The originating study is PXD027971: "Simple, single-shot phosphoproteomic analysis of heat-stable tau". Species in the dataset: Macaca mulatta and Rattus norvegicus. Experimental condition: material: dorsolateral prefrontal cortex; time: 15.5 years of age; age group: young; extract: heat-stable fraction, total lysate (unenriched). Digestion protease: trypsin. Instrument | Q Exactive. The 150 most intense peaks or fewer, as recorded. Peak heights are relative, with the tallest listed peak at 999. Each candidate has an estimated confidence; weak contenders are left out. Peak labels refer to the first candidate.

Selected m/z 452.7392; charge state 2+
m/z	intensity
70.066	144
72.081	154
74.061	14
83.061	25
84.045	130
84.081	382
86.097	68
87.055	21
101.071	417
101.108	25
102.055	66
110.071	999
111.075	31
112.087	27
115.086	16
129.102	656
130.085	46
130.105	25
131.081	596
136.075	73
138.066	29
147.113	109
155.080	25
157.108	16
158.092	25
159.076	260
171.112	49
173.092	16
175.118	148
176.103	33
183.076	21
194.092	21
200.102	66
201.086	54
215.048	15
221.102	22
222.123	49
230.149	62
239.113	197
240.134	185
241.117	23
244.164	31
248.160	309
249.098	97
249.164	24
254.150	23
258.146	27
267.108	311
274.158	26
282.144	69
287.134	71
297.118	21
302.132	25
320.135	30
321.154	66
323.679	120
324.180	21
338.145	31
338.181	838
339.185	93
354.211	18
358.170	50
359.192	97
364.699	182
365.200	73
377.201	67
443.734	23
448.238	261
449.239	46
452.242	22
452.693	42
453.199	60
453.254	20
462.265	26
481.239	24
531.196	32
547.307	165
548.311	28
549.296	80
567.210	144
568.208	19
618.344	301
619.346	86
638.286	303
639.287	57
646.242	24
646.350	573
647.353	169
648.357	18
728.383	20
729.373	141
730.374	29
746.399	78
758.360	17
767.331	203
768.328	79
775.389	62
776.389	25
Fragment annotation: y(1) +K at 147.113, y(2) +T at 248.160, y(3) +E at 377.201, y(4) +A at 448.238, y(5) +V at 547.307, y(5)^2 at 274.158, y(6) +A at 618.344, y(7) +Q at 746.399, b(2) +SA at 159.076, b(3) +Q at 287.134, b(4) +A at 358.170, b(8) at 758.360, y(1)-H2O at 129.102, y(1)-NH3 at 130.085, y(2)-H2O at 230.149, y(3)-H2O at 359.192, y(7)-NH3 at 729.373, y(7)-H2O^2 at 364.699, a(2) at 131.081, a(8) at 730.374, precursor-H2O^2 at 443.734, internal AET at 302.132, immonium V at 72.081, immonium T at 74.061, immonium E-H2O at 84.045, immonium K-NH3 at 84.081, immonium Q at 101.071, immonium K at 101.108, immonium E at 102.055, y(1)-H2O isotope at 130.105, y(2) isotope at 249.164, y(7)-H2O^2 isotope at 365.200, y(4) isotope at 449.239, y(5) isotope at 548.311, y(6) isotope at 619.346
Best candidate: SAQAVAETK, high, 99%
Mass error: -2.6 ppm; Intensity explained: 45%; Bond coverage: 7 of 8; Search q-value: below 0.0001; Observed mass: 903.464 Da; Order not shown by the fragments: S1-A2
Looks chimeric with: HEANDYR [z=2] - y(1) at 175.118, b(2) at 267.108, b(3) at 338.145, y(2) at 338.181, b(5) at 567.210, y(5) at 638.286, y(6) at 767.331